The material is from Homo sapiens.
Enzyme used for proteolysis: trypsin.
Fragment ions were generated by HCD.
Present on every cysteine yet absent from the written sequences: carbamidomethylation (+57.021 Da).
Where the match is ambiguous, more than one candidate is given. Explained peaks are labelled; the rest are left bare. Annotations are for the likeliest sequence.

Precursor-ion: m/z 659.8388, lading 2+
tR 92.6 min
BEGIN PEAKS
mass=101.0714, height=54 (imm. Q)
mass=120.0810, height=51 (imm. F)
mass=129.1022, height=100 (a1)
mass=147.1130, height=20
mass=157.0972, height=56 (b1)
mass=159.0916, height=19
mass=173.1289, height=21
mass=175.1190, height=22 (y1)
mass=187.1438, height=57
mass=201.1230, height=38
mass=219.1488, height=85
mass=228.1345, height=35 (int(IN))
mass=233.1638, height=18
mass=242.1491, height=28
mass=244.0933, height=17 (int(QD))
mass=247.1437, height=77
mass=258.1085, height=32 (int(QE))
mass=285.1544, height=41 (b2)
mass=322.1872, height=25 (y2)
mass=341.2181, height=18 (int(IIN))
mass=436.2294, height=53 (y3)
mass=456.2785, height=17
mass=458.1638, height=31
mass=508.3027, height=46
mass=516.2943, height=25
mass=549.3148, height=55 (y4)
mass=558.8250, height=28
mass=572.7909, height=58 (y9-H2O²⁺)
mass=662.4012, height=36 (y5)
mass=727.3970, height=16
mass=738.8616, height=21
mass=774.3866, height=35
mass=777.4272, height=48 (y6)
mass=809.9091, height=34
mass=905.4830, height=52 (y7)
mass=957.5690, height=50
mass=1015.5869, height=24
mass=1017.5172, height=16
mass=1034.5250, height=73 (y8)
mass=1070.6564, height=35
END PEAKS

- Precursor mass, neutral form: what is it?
  1317.663 Da; that is (m/z − 1.00728) times 2.

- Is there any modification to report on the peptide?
  Yes - carbamylation on the N-terminus.

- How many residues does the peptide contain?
  Length: 10 residues.

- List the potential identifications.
  1. (carb)-IQEQDIINFR (0.99)

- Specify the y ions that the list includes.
  y1, y2, y3, y4, y5, y6, y7 and y8.

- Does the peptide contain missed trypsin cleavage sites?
  No.

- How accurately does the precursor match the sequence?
  Taking 659.8411 as the calculated m/z, the error equals -3.5 ppm.